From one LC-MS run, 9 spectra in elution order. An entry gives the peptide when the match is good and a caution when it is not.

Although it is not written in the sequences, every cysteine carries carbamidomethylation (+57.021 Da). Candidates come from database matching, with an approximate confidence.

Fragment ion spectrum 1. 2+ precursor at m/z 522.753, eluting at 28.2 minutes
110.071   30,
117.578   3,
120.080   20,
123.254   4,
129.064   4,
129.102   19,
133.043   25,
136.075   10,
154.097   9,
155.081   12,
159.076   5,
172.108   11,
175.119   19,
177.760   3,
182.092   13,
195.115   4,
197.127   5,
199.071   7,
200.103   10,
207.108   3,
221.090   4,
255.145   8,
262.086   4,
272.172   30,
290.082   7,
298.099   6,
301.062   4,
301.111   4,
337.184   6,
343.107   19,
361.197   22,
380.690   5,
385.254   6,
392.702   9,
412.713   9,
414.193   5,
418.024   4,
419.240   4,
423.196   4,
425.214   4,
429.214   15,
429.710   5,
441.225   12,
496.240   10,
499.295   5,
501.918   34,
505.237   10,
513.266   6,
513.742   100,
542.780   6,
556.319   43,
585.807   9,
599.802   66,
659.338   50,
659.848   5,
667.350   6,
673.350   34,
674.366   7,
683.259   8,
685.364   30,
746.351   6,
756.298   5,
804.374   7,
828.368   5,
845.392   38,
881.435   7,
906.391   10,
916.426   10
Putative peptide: QACEGNLPR - 0.90
Mods: only the fixed ones | Formula: C41H69N15O15S | Calculated mass: 1043.4818 Da | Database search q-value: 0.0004
Assignments: immonium C(cam) (133.043) | a2 (172.108) | y1 (175.119) | b2-H2O (182.092) | b2 (200.103) | y2-NH3 (255.145) | y2 (272.172) | internal EGN (301.111) | b3-NH3 (343.107) | y3 (385.254) | y7-H2O(2+) (414.193) | y7(2+) (423.196) | y4 (499.295) | precursor-H2O(2+) (513.742) | y5 (556.319) | y6-H2O (667.350) | y6 (685.364) | b7-NH3 (756.298) | y7-NH3 (828.368) | y7 (845.392) | y8 (916.426)

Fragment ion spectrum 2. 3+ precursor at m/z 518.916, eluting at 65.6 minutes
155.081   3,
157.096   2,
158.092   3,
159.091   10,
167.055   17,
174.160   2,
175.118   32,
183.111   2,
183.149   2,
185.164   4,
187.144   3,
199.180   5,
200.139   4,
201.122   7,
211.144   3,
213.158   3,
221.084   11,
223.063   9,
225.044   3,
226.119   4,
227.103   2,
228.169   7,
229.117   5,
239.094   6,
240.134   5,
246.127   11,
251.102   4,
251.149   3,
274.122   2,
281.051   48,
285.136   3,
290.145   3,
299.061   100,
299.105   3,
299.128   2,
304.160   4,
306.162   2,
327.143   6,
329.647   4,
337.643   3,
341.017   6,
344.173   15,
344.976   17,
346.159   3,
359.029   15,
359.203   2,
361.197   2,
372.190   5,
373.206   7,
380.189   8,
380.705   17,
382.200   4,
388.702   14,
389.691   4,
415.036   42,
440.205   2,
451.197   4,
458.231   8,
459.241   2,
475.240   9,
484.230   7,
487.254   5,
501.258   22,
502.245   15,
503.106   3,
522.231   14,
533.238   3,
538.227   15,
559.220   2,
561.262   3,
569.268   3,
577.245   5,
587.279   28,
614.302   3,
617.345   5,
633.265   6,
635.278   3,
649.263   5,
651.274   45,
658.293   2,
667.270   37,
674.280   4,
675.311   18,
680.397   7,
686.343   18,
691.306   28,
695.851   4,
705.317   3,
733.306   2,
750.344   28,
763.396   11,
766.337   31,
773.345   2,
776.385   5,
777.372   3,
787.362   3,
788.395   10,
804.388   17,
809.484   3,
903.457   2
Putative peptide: no confident match

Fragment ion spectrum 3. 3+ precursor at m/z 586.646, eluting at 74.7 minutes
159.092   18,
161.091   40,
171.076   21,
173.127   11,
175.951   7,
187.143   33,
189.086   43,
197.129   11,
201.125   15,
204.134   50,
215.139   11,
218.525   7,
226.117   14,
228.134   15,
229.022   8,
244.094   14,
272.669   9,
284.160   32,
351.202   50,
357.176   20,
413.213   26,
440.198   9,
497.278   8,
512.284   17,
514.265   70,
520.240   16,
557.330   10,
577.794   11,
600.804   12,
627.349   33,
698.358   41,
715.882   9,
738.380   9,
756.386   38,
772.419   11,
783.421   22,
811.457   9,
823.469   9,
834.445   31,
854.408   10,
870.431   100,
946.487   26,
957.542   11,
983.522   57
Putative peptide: LSLKDPEYIWVHEK via the M+1 peak - 0.99
Mods: none | Formula: C83H125N19O23 | Calculated mass: 1755.9196 Da | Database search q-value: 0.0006
Assignments: immonium W (159.092) | a2 (173.127) | b2 (201.125) | y3 (413.213) | y4 (512.284) | b5 (557.330) | y9(2+) (600.804) | y5 (698.358) | b7 (783.421) | y6 (811.457) | b8 (946.487)

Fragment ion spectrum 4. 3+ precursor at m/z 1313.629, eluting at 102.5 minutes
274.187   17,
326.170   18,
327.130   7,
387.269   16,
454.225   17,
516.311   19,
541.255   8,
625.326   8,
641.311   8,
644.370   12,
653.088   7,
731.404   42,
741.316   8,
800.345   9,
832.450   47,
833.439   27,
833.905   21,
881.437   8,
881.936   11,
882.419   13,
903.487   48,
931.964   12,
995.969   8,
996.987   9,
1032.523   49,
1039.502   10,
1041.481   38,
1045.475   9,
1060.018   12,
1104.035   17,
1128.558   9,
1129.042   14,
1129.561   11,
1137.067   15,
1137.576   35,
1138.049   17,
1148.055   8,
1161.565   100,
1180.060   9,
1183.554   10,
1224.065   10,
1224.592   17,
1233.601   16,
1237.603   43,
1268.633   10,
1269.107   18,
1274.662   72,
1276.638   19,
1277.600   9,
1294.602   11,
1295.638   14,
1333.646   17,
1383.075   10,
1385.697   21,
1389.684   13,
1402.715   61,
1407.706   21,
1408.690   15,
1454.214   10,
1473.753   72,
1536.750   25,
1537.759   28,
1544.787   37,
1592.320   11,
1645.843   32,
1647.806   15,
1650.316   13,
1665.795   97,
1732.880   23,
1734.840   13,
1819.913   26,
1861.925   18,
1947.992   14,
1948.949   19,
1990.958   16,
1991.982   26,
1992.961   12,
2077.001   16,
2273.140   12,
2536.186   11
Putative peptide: LAGGGPGMDREPVGLEEPVEQSSTAAQLEEATSQELVR via the M+1 peak - 0.55; else LAGGGPGMDREPVGLEEPVEQ[Deamidated]SSTAAQLEEATSQELVR - 0.35
A deamidated peptide is hard to tell from a heavier isotope of the unmodified one.
Assignments for the leading candidate: y2 (274.187) | internal EPV (326.170) | y3 (387.269) | y4 (516.311) | b8 (641.311) | y5 (644.370) | y6 (731.404) | y7 (832.450) | b18(2+) (881.936) | y8 (903.487) | b20(2+) (995.969) | y9 (1032.523) | b11 (1041.481) | b21(2+) (1060.018) | y21-NH3(2+) (1128.558) | y21(2+) (1137.067) | y21(2+) iso1 (1137.576) | b23-H2O(2+) (1138.049) | y10 (1161.565) | b25-H2O(2+) (1224.065) | b25-NH3(2+) (1224.592) | b13 (1237.603) | y11 (1274.662) | b14-NH3 (1277.600) | b14 (1294.602) | y12-NH3 (1385.697) | b15-H2O (1389.684) | y12 (1402.715) | b15 (1407.706) | y13 (1473.753) | b16 (1536.750) | b16 iso1 (1537.759) | y14 (1544.787) | y15 (1645.843) | b33(2+) (1647.806) | b17 (1665.795) | y16 (1732.880) | y32-NH3(2+) (1734.840) | y17 (1819.913) | b19 (1861.925) | y18 (1947.992) | b20 (1990.958) | y19 (2077.001) | y21 (2273.140) | b26 (2536.186)

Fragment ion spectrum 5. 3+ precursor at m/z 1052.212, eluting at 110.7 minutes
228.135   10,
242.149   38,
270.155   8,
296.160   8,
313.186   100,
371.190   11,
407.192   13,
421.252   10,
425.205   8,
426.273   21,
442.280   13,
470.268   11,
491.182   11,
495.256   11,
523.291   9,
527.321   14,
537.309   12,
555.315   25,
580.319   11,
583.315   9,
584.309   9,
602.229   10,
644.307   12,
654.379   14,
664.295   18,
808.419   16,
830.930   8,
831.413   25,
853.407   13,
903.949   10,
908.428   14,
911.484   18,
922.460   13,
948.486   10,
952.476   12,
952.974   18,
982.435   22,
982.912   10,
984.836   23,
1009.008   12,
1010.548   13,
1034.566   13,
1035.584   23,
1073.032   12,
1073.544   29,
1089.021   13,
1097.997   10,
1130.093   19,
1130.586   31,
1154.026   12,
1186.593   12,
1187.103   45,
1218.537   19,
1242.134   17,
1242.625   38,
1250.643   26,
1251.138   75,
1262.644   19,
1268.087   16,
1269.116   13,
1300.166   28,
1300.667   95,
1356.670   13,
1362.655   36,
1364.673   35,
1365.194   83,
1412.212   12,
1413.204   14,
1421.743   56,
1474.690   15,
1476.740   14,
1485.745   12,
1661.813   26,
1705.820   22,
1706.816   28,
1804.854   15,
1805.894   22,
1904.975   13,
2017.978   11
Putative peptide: ALQLEVQNLQ[Deamidated]IVVSQQPNKDIMEQMEK - 0.50; else ALQLEVQN[Deamidated]LQIVVSQQPNKDIMEQMEK - 0.40; else ALQLEVQ[Deamidated]NLQIVVSQQPNKDIMEQMEK - 0.05
The fragments leave the site open.
Assignments for the leading candidate: internal VQ (228.135) | b3-NH3 (296.160) | b3 (313.186) | y3 (407.192) | b4 (426.273) | internal QLEV (470.268) | a5 (527.321) | b5-H2O (537.309) | b5 (555.315) | b6 (654.379) | y5 (664.295) | y14(2+) (853.407) | y7 (908.428) | y16(2+) (952.476) | y16(2+) iso1 (952.974) | y17(2+) (1009.008) | y18(2+) (1073.544) | y19(2+) (1130.093) | y19(2+) iso1 (1130.586) | y20(2+) (1187.103) | y21-H2O(2+) (1242.134) | y21-NH3(2+) (1242.625) | y21(2+) (1251.138) | y22(2+) (1300.667) | y23-NH3(2+) (1356.670) | y11 (1362.655) | y23(2+) (1365.194) | y24-NH3(2+) (1413.204) | y24(2+) (1421.743) | y25-H2O(2+) (1476.740) | y25(2+) (1485.745) | y14 (1705.820) | y14 iso1 (1706.816) | y15 (1804.854)

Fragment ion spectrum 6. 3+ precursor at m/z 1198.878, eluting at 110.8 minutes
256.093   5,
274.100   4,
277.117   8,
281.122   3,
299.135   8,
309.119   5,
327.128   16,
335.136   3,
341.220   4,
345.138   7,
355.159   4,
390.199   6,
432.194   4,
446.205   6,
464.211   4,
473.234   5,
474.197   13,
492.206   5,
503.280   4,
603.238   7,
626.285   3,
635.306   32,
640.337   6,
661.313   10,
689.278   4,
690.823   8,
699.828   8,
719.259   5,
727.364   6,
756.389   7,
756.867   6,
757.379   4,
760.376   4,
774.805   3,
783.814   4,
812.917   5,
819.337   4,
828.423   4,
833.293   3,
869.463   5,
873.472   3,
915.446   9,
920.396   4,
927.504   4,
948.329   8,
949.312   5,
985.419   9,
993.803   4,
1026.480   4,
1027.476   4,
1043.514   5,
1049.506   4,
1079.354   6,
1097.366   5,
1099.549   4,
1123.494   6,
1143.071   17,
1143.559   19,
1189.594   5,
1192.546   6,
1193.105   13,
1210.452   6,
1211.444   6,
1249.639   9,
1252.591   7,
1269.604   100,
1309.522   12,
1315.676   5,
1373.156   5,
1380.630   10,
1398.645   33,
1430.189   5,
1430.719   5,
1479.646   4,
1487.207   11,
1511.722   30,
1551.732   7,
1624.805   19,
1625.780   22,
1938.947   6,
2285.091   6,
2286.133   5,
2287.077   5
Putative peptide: EGSAFEDDDMLVSTSASNLLLEPEQSTSHLNEK via the M+1 peak - 0.45; else EGSAFEDDDMLVSTSASN[Deamidated]LLLEPEQSTSHLNEK - 0.35
A deamidated peptide is hard to tell from a heavier isotope of the unmodified one.
Assignments for the leading candidate: b3-H2O (256.093) | b3 (274.100) | internal FE (277.117) | b4-H2O (327.128) | internal NLL (341.220) | b4 (345.138) | internal PEQ (355.159) | y3 (390.199) | a5 (464.211) | b5-H2O (474.197) | b5 (492.206) | y4 (503.280) | b6-H2O (603.238) | y11(2+) (635.306) | y5 (640.337) | y12-H2O(2+) (690.823) | y12(2+) (699.828) | y6 (727.364) | y14(2+) (812.917) | y7 (828.423) | b8-H2O (833.293) | y15(2+) (869.463) | y8 (915.446) | b9-H2O (948.329) | y9-NH3 (1026.480) | y9-NH3 iso1 (1027.476) | y9 (1043.514) | b10-H2O (1079.354) | b10 (1097.366) | y20(2+) (1099.549) | y21(2+) (1143.071) | precursor-H2O(3+) (1192.546) | b11 (1210.452) | y11-NH3 (1252.591) | y11 (1269.604) | b12 (1309.522) | y12-H2O (1380.630) | y12 (1398.645) | y27(2+) (1487.207) | y13 (1511.722) | y28(2+) (1551.732) | y14 (1624.805) | y17 (1938.947) | y21 (2285.091)

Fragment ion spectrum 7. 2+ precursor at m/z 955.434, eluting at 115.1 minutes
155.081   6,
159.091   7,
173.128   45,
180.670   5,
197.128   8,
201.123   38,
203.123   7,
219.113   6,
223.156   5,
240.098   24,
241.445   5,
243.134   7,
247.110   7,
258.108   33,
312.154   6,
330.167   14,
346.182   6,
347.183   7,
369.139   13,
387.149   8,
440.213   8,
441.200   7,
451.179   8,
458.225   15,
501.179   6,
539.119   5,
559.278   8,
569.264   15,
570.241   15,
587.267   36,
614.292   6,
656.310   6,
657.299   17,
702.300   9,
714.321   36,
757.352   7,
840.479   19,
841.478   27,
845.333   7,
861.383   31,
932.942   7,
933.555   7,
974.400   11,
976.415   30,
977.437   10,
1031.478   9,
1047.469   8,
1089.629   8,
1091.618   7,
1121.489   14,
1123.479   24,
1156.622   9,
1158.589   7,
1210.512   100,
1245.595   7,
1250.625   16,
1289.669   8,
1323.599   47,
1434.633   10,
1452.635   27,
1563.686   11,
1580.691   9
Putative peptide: SLEQEISFDFGPHGEFA - 0.99
Mods: none | Formula: C87H120N20O29 | Calculated mass: 1908.8530 Da | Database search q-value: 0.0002
Assignments: internal GP (155.081) | a2 (173.128) | b2 (201.123) | y2-H2O (219.113) | internal EQ-H2O (240.098) | internal LE (243.134) | internal EQ (258.108) | b3-H2O (312.154) | b3 (330.167) | internal EQE-H2O (369.139) | internal EQE (387.149) | b4-H2O (440.213) | b4-NH3 (441.200) | b4 (458.225) | b5-NH3 (570.241) | b5 (587.267) | y6 (657.299) | y7 (714.321) | y8 (861.383) | y9 (976.415) | b9-H2O (1031.478) | y10 (1123.479) | y11 (1210.512) | y12 (1323.599) | y13-H2O (1434.633) | y13 (1452.635) | y14-NH3 (1563.686) | y14 (1580.691)

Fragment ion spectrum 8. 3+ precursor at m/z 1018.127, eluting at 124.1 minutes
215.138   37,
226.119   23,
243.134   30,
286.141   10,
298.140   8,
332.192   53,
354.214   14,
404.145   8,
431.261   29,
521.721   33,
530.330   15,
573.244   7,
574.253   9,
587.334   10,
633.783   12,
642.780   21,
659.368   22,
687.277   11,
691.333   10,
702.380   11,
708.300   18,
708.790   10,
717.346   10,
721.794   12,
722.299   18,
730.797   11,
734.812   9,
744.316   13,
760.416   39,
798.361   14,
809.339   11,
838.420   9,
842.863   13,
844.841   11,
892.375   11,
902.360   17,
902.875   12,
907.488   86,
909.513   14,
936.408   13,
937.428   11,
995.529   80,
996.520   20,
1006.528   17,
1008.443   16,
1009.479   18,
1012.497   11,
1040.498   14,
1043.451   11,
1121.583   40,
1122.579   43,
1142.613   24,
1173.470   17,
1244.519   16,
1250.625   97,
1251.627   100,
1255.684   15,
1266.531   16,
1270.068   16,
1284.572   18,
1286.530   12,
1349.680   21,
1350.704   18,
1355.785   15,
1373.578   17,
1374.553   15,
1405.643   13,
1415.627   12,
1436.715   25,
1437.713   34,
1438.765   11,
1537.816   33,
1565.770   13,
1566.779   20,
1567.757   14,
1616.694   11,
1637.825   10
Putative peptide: ELPQKEEGEEDMAESVEDVFTEVVGQK via the M+1 peak - 0.60
Assignments: a2 (215.138) | internal PQ (226.119) | b2 (243.134) | y3 (332.192) | internal PQK (354.214) | y4 (431.261) | y5 (530.330) | b11-H2O(2+) (633.783) | b11(2+) (642.780) | y6 (659.368) | b12(2+) (708.300) | b13-H2O(2+) (734.812) | y7 (760.416) | b15-H2O(2+) (842.863) | b16-H2O(2+) (892.375) | y8 (907.488) | a9 (1012.497) | b9 (1040.498) | y10 (1121.583) | y10 iso1 (1122.579) | y11 (1250.625) | y11 iso1 (1251.627) | b11-H2O (1266.531) | b11 (1284.572) | y12 (1349.680) | b12 (1415.627) | y13 (1436.715) | y13 iso1 (1437.713) | y14 (1565.770) | y14 iso1 (1566.779)

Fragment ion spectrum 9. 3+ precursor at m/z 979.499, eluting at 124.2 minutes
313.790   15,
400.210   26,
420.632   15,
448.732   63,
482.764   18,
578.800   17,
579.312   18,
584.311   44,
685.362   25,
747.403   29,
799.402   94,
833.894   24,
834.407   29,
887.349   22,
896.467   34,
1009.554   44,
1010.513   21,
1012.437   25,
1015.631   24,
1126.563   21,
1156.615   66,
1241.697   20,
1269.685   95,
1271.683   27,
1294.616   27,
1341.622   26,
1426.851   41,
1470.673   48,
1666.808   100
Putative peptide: RATLQDNPLFLPVEDTSYQWVDSLK via the M+1 peak - 0.90
Mods: none | Formula: C133H203N33O42 | Calculated mass: 2934.4763 Da | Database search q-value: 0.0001
Assignments: b7(2+) (400.210) | b8(2+) (448.732) | b10(2+) (578.800) | b6 (685.362) | y6 (747.403) | b7 (799.402) | y14(2+) (833.894) | b8 (896.467) | b9 (1009.554) | b10 (1156.615) | a11 (1241.697) | b11 (1269.685) | y11 (1341.622) | y12 (1470.673) | y14 (1666.808)

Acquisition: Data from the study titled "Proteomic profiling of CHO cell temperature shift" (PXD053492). This sample is of Cricetulus griseus origin. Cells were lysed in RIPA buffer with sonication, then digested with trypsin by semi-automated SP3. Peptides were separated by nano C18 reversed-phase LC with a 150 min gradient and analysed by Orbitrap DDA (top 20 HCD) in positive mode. Digest: trypsin. Note that the data were acquired on Orbitrap Eclipse with HCD fragmentation.